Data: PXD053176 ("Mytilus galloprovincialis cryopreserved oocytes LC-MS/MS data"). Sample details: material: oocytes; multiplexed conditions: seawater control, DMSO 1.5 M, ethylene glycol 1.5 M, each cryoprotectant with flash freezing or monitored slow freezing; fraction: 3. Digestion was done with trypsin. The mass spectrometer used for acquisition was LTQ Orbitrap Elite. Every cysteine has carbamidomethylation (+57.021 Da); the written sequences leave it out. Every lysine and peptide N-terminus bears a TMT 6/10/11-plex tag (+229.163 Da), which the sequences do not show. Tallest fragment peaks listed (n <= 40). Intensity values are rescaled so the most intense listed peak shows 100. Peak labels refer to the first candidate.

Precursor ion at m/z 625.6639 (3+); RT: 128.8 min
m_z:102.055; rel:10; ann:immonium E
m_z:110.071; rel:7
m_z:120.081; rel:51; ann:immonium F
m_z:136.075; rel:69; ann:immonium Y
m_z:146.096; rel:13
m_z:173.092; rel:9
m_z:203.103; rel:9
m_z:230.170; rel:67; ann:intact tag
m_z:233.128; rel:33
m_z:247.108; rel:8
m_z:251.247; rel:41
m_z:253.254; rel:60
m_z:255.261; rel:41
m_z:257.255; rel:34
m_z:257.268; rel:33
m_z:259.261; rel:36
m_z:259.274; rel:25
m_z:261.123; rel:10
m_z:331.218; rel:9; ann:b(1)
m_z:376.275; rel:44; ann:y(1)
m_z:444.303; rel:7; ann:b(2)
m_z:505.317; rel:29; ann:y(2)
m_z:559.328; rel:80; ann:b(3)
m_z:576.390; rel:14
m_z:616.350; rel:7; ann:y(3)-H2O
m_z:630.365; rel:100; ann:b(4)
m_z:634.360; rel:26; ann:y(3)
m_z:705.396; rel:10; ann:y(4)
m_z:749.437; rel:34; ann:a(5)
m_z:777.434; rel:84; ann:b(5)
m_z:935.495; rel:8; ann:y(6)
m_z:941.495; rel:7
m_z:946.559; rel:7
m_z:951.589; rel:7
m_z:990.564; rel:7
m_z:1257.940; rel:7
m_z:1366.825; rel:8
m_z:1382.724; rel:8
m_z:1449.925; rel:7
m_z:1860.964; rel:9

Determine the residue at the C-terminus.
The residue is lysine (K).

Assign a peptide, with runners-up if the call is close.
TIDAFYTEAEEK, firm

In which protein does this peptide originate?
long-chain-fatty-acid--CoA ligase (MGAL_10B048638, A0A8B6BSQ7), residues 863 to 874.

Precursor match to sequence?
We calculate m/z 625.6644, so the error is -0.9 ppm.

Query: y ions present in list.
y1, y2, y3, y4 and y6.